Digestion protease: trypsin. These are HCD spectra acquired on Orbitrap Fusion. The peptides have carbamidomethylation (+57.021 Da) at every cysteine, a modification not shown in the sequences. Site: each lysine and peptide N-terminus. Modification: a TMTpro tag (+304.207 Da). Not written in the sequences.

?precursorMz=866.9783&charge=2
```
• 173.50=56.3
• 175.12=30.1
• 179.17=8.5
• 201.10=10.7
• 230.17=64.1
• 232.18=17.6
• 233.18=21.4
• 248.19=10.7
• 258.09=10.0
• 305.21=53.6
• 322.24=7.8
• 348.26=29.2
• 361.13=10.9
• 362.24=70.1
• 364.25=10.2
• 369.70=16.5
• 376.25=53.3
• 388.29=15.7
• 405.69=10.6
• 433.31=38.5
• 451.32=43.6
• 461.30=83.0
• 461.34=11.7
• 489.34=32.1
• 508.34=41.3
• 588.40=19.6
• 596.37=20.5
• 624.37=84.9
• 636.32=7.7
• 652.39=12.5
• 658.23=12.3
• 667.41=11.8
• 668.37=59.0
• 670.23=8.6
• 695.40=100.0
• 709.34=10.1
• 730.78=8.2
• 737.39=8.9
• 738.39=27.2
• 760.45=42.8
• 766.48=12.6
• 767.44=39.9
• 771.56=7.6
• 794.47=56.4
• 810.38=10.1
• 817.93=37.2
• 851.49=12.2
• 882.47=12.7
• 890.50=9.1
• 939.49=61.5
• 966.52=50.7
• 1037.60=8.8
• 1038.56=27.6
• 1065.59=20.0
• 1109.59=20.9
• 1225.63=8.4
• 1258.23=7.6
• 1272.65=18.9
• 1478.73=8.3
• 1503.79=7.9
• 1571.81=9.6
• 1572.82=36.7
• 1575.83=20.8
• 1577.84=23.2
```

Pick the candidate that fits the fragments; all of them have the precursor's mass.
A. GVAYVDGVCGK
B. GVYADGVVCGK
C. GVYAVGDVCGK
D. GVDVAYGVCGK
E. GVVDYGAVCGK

Option: C; peptide: GVYAVGDVCGK. b and y ion matches: 14 for A, 14 for B, 18 for C, 10 for D and 10 for E.

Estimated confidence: 99%
Peak assignments:
  451.32 y1
  508.34 y2
  668.37 y3
  767.44 y4
  882.47 y5
  939.49 y6
  1038.56 y7
  1109.59 y8
  1272.65 y9
  362.24 b1
  461.30 b2
  624.37 b3
  695.40 b4
  794.47 b5
  851.49 b6
  966.52 b7
  1065.59 b8
  1225.63 b9
  433.31 a2
  596.37 a3
  667.41 a4
  766.48 a5
  1037.60 a8
  305.21 tag ion